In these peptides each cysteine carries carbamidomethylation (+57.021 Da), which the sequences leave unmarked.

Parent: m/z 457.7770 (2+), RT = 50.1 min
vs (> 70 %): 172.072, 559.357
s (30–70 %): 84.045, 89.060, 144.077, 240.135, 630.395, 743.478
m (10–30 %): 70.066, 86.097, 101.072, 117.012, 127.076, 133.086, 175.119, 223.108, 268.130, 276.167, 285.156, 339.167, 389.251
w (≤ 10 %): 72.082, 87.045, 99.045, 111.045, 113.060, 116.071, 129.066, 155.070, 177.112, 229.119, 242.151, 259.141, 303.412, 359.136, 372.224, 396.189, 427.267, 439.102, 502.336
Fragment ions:
| m/z | ion |
|---|---|
| 175.119 | y1 +R |
| 276.167 | y2 +T |
| 389.251 | y3 +L |
| 502.336 | y4 +I |
| 559.357 | y5 +G |
| 630.395 | y6 +A |
| 743.478 | y7 +L |
| 172.072 | b1 +(+43.01)-Q |
| 285.156 | b2 +L |
| 259.141 | y2-NH3 |
| 372.224 | y3-NH3 |
| 268.130 | b2-NH3 |
| 339.167 | b3-NH3 |
| 396.189 | b4-NH3 |
| 144.077 | a1 |
| 129.066 | int. AG |
| 242.151 | int. LAG |
| 84.045 | imm(Q-NH3) |
| 86.097 | imm(L/I) |
| 101.072 | imm(Q) |
Best match: (+43.01)-QLAGILTR, probability 80%
Neutral mass: 913.539 Da

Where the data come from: Sample origin: Candidatus Nitrospira inopinata. The peptides come from proteins digested with trypsin. Run on Q Exactive HF, fragmented with HCD.